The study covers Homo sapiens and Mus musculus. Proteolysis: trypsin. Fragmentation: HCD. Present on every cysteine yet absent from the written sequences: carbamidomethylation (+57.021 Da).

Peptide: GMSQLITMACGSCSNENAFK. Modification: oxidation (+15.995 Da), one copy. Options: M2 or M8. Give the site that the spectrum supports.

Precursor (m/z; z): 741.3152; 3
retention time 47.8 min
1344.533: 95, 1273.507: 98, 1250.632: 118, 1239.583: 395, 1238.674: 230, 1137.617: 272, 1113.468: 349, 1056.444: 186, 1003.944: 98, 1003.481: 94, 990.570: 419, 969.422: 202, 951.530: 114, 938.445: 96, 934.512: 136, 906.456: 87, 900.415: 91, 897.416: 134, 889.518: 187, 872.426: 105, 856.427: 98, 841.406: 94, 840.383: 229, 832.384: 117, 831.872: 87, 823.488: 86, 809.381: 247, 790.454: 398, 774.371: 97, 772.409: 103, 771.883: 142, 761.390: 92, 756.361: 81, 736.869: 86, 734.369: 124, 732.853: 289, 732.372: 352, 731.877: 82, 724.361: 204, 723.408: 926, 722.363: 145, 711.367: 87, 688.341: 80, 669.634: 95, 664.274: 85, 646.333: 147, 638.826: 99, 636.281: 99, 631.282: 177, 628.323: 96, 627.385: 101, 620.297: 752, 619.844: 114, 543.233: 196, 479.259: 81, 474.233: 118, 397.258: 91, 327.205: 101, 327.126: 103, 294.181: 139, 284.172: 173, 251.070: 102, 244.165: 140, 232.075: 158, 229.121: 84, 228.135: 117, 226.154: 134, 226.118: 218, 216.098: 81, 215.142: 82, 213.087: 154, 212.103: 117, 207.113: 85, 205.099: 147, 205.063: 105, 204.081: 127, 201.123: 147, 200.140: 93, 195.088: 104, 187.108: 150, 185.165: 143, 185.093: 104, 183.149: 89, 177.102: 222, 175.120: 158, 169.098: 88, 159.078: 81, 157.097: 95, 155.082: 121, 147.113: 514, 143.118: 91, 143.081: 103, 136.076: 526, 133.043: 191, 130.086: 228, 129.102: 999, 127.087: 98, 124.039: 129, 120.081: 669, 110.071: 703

The modification is located at M2, i.e. GM(ox)SQLITMACGSCSNENAFK. b_2 at 205.063 and b_6 at 646.333 can be matched with the modification on M2, but not with it on M8.

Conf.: 95%
Peaks accounted for: imm. F = 120.08, y_1-18 = 129.10, y_1-17 = 130.09, imm. C(cam) = 133.04, y_1 = 147.11, b_2 = 205.06, y_2 = 294.18, y_4 = 479.26, b_6-18 = 628.32, b_6 = 646.33, y_7 = 809.38, y_8 = 969.42, y_9 = 1056.44, y_10 = 1113.47, y_11 = 1273.51, y_12 = 1344.53